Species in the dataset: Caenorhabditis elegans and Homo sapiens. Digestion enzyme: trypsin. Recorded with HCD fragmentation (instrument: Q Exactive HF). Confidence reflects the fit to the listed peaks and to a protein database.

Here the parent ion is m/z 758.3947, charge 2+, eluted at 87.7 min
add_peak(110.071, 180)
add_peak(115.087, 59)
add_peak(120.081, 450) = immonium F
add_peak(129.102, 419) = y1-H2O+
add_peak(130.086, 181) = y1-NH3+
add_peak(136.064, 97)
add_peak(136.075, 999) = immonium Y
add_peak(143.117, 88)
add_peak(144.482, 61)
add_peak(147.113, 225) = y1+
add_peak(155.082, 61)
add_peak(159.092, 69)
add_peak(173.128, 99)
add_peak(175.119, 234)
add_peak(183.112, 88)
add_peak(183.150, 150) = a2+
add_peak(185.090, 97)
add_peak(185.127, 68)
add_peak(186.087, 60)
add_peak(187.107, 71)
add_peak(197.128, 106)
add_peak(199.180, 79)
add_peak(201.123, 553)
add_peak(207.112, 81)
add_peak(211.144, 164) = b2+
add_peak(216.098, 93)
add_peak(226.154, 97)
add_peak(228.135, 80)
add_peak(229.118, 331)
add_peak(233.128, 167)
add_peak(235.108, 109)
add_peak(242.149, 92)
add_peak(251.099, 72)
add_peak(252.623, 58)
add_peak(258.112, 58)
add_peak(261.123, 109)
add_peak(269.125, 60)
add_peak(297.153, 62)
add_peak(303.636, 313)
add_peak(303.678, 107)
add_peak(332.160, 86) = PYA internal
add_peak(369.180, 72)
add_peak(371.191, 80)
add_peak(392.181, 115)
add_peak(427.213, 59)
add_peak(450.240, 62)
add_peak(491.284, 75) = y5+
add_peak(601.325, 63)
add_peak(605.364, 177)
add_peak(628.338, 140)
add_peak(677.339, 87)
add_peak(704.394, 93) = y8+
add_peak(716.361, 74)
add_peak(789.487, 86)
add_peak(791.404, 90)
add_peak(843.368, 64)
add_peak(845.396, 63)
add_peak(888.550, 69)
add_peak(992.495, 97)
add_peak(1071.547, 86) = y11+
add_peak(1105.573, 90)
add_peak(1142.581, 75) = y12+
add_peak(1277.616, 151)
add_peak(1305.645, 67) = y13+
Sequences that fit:
#1 LPYAGYFGGVSGLSK, probability 90%
Chemical formula: C72H106N16O20; Calculated mass: 1514.7769 Da; Error: -1.4 ppm; Matched intensity: 35%; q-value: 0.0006; Protein match: Beta-1,4-galactosyltransferase 2 (B4GALT2, O60909); Organism: Homo sapiens; Precursor neutral mass: 1514.775 Da; Residues the ladder does not order: L1-P2, G5-F7, G8-V10, S11-S14